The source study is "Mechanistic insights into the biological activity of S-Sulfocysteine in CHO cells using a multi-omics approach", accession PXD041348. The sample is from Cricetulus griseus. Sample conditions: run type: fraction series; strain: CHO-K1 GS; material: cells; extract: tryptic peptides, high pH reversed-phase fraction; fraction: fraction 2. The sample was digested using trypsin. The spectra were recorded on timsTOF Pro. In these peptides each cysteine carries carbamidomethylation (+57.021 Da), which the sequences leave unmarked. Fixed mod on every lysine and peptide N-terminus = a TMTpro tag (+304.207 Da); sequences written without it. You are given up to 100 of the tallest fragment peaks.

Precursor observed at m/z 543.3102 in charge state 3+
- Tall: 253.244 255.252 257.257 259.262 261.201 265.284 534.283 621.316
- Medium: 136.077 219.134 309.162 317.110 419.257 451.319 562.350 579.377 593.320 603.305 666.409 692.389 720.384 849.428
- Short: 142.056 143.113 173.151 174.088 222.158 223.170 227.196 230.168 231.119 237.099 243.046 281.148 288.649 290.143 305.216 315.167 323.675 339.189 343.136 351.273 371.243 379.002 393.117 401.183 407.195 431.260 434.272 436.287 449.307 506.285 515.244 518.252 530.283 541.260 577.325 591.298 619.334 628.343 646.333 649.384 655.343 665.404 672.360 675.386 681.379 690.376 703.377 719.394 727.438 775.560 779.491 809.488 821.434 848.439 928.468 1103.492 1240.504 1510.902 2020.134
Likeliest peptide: NDSVEISQK
Reliability: high
Mods: only the fixed ones; Calculated monoisotopic mass: 1626.9074 Da; Bonds covered: 8 of 8; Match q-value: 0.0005; Residues whose order the peaks leave open: none
Ions assigned:
621.316	b3
534.283	b2
720.384	b4
849.428	b5
692.389	a4
451.319	y1
603.305	b3-H2O
593.320	a3
562.350	y2-NH3
666.409	y3
419.257	b1
579.377	y2
305.216	intact tag
821.434	a5
779.491	y4
649.384	y3-NH3
506.285	a2